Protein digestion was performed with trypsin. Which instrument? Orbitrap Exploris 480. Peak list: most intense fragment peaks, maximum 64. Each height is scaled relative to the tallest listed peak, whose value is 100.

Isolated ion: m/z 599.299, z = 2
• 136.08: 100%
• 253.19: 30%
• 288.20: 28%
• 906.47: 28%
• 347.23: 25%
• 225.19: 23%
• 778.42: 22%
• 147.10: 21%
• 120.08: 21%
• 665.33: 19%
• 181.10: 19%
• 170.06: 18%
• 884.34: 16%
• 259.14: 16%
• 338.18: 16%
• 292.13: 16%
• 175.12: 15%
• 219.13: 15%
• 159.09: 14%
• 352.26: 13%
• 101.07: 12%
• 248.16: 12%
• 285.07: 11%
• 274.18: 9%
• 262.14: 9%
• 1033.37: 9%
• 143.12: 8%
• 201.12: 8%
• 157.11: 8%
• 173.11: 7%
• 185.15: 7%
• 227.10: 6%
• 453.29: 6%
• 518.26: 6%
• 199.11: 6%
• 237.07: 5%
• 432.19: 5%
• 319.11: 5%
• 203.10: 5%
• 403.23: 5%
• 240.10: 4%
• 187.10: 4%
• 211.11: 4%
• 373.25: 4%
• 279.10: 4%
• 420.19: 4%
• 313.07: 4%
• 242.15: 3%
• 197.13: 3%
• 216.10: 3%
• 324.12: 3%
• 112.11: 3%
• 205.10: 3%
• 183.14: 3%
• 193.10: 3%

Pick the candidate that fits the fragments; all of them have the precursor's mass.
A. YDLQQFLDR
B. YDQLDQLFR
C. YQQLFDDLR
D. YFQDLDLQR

C, namely YQQLFDDLR.

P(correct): 0.99
Fragment ions: 136.08 immonium Y; 288.20 y2; 906.47 y7; 778.42 y6; 120.08 immonium F; 665.33 y5; 292.13 b2; 175.12 y1; 101.07 immonium Q; 518.26 y4; 403.23 y3; 420.19 b3